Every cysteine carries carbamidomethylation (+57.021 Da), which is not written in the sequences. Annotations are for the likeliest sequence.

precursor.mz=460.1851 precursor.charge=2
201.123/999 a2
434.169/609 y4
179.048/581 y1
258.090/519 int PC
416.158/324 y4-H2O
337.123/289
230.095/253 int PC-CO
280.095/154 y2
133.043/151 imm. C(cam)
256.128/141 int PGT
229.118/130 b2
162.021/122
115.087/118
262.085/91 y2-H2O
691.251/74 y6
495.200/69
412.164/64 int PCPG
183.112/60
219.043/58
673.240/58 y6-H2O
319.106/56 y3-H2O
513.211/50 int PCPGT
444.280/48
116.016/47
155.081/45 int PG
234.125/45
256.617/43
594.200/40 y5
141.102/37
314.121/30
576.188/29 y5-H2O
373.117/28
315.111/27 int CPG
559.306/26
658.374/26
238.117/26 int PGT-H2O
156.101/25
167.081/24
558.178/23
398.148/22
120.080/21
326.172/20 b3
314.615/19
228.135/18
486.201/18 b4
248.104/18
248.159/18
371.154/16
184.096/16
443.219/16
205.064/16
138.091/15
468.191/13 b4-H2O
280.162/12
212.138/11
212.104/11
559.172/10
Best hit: DLPCPGTC
Confidence: very strong
Modified residues: only the fixed ones; Molecular formula: C36H58N10O14S2; Calculated mass: 918.3575 Da; Mass error: -2.1 ppm; Precursor neutral mass: 918.356 Da; Stretches of unproven order: D1-L2, P5-G6

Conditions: Taxonomy: Homo sapiens. Experimental condition: material: colorectal tissue, microdissected cells (FFPE); clinical group: normal mucosa. These are HCD spectra.